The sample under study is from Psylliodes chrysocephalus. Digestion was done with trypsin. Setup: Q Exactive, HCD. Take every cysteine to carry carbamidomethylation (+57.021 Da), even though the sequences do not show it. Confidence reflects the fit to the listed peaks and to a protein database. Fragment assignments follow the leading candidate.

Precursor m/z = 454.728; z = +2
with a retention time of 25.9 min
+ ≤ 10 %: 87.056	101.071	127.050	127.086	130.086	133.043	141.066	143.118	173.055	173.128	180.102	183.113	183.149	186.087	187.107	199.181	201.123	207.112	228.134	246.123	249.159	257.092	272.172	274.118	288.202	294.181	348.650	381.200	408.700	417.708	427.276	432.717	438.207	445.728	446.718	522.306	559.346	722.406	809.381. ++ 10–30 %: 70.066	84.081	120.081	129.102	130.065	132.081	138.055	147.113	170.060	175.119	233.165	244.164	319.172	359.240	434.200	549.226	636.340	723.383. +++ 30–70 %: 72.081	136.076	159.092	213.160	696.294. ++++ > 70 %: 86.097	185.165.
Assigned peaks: 175.119 is y(1) +R, 319.172 is y(3) +GS, 434.200 is y(4) +D, 549.226 is y(5) +D, 696.294 is y(6) +F, 348.650 is y(6)^2+, 809.381 is y(7) +L, 213.160 is b(2) +VL, 185.165 is a(2), 173.055 is internal DG, 72.081 is imm. V, 86.097 is imm. L/I, 120.081 is imm. F
Ranking:
- VLFDDGSR	0.99
Mods: none
Formula: C39H61N11O14
Intensity explained: 49%
Cleavages seen: 6 of 7
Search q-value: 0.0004
Protein match: phosphoglucomutase (alpha-D-glucose-1,6-bisphosphate-dependent) (PSYICH_LOCUS15297, A0A9P0GIZ6)
Protein positions: 495-502
Protein's organism: Psylliodes chrysocephalus
Residues whose order the peaks leave open: G6-S7